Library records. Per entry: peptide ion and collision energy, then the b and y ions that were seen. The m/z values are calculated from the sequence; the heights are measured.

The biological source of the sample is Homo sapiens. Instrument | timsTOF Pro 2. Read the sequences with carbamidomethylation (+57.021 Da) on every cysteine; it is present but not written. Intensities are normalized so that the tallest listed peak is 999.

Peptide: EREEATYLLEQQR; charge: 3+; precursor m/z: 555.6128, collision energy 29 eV
303.1775	308	y2
337.1850	49	y5 2+
393.7271	437	y6 2+
415.1936	156	b3
431.2361	361	y3
440.1958	338	b7 2+
496.7378	198	b8 2+
544.2361	422	b4
560.2787	809	y4
561.3011	232	y9 2+
615.2733	289	b5
617.8011	239	b10 2+
625.8224	171	y10 2+
673.3628	999	y5
716.3210	350	b6
768.3943	76	y12 2+
786.4468	528	y6
879.3843	980	b7
949.5101	42	y7
992.4683	346	b8
1050.5579	216	y8
1105.5524	42	b9

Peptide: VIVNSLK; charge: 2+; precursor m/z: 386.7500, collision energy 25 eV
213.1598	97	b2
260.1969	93	y2
347.2289	209	y3
461.2718	122	y4
513.3031	98	b5
560.3402	999	y5
626.3872	281	b6
673.4243	227	y6

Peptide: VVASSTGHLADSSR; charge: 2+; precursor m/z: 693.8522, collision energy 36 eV
270.1812	358	b3
349.1830	446	y3
464.2100	243	y4
535.2471	324	y5
602.3144	142	b7
648.3311	682	y6
739.3734	526	b8
785.3900	236	y7
842.4115	364	y8
852.4574	439	b9
923.4945	189	b10
943.4592	999	y9
1030.4912	297	y10
1038.5215	331	b11
1117.5232	419	y11
1188.5603	317	y12